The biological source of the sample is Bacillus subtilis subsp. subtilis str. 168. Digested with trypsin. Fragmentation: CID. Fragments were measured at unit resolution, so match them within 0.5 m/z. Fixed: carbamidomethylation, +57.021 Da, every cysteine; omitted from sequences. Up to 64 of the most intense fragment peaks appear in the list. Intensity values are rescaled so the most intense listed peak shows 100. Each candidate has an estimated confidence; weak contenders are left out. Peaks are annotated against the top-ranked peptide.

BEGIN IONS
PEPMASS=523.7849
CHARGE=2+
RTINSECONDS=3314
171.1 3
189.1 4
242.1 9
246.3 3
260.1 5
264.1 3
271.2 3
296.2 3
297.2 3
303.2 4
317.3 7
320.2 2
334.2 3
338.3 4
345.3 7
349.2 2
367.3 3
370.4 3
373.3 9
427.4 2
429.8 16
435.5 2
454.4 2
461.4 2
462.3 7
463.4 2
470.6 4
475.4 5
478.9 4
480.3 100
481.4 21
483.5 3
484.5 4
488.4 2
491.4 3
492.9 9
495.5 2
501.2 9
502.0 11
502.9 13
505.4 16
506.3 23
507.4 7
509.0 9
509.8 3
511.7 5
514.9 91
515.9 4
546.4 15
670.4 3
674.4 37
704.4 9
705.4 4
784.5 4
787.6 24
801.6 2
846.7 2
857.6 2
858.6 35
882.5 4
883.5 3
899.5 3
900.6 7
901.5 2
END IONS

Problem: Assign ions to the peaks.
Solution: 171.1 b2-H2O, 189.1 b2, 242.1 b3-H2O, 246.3 y2, 345.3 a4, 373.3 b4, 429.8 y7++, 480.3 y8++, 501.2 b5, 514.9 precursor-H2O++, 546.4 y4, 674.4 y5, 784.5 b7-NH3, 787.6 y6, 801.6 b7, 858.6 y7, 882.5 b8-H2O, 900.6 b8, 901.5 b8 isotope

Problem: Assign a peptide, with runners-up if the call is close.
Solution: STAIQNWVK, probability 99%

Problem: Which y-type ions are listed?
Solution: y2, y4, y5, y6, y7 and y8.